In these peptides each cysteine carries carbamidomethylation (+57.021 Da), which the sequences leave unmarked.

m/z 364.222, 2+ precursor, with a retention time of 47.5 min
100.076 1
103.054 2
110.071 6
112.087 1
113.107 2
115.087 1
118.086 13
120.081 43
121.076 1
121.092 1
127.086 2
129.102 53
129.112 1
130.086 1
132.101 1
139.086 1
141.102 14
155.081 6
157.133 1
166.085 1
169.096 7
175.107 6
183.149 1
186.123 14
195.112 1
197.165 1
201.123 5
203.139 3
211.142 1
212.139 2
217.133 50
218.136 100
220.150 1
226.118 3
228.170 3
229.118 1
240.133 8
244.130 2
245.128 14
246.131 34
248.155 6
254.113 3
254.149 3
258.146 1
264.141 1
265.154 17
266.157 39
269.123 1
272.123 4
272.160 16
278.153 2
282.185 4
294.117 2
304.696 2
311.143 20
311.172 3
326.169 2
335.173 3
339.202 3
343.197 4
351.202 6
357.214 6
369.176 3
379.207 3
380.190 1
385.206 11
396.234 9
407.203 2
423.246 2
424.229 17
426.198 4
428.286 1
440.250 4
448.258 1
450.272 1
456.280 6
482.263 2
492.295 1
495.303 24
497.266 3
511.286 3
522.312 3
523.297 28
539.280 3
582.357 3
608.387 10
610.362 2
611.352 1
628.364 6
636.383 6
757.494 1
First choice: VKDLPGV
How sure: 90%
Modified residues: none
Formula: C33H58N8O10
Bond coverage: 6 of 6
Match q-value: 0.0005
Protein match: Small ribosomal subunit protein uS12 (rpsL, P21472)
Location: 100-106
Precursor neutral mass: 726.429 Da
Peak annotations: 100.076 y1-H2O | 118.086 y1 | 175.107 y2 | 211.142 b2-NH3 | 228.170 b2 | 254.149 y3-H2O | 272.160 y3 | 326.169 b3-NH3 | 343.197 b3 | 428.286 a4 | 456.280 b4 | 482.263 y5-H2O | 628.364 y6

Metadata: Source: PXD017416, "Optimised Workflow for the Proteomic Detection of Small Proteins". The sample was obtained from Bacillus subtilis subsp. subtilis str. 168. Peptides were generated by digestion with trypsin. Ion dissociation was performed by HCD.